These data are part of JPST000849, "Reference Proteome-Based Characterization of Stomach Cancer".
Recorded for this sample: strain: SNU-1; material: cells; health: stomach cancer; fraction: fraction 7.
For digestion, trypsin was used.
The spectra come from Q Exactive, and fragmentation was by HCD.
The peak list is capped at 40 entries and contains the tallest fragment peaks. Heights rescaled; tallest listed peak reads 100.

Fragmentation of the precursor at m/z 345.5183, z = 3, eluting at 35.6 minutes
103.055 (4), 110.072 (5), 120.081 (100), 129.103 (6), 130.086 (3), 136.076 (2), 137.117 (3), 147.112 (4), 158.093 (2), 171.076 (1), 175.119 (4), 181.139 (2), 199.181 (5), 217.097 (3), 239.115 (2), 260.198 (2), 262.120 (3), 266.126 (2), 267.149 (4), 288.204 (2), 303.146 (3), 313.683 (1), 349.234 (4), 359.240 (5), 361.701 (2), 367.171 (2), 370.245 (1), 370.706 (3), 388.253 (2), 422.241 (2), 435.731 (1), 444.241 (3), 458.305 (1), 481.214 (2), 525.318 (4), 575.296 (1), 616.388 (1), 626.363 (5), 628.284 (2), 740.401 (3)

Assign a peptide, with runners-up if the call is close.
FFNTHQLK 99%

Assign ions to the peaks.
y1 at 147.112; y2 at 260.198; y3 at 388.253; y4 at 525.318; y5 at 626.363; y5++ at 313.683; y6 at 740.401; y6++ at 370.706; y7++ at 444.241; y1-H2O at 129.103; y1-NH3 at 130.086; y3-H2O at 370.245; y6-H2O++ at 361.701; y7-NH3++ at 435.731; a2 at 267.149; TH internal at 239.115; FN internal at 262.120; HQ internal at 266.126; THQ internal at 367.171; NTHQ internal at 481.214; imm(H) at 110.072; imm(F) at 120.081